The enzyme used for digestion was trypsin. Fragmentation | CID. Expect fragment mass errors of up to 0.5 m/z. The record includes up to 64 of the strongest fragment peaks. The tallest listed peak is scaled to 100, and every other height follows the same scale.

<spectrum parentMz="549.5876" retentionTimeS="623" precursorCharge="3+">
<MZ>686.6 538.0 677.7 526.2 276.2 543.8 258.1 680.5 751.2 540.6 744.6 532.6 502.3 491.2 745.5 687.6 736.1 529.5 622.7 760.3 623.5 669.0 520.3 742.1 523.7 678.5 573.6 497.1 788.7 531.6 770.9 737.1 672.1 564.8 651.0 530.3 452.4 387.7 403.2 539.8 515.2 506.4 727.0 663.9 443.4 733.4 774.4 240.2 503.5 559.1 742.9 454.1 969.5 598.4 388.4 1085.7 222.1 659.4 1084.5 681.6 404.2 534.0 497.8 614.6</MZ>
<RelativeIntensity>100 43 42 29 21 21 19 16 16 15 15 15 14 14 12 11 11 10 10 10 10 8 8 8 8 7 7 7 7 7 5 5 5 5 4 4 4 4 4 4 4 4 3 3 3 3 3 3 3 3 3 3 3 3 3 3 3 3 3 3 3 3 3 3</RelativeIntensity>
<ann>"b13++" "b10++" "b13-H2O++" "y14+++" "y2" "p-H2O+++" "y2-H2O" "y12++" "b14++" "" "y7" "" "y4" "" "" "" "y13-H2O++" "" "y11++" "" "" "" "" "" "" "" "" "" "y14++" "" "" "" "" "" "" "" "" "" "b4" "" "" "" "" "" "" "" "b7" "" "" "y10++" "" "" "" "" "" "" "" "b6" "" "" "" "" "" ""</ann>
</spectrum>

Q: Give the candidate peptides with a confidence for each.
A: {"ASEDKKDEGNAPEEK": "high"}

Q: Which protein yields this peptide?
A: Molecular chaperone HtpG (SAMN02745229_01475, A0A1M5YH52, Butyrivibrio fibrisolvens), residues 239 to 253.

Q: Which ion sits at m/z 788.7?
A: The peak at m/z 788.7 belongs to y14++, i.e. the last 14 residues (SEDKKDEGNAPEEK), charge 2+.

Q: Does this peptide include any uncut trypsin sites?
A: Uncut after K5 and K6; total 2.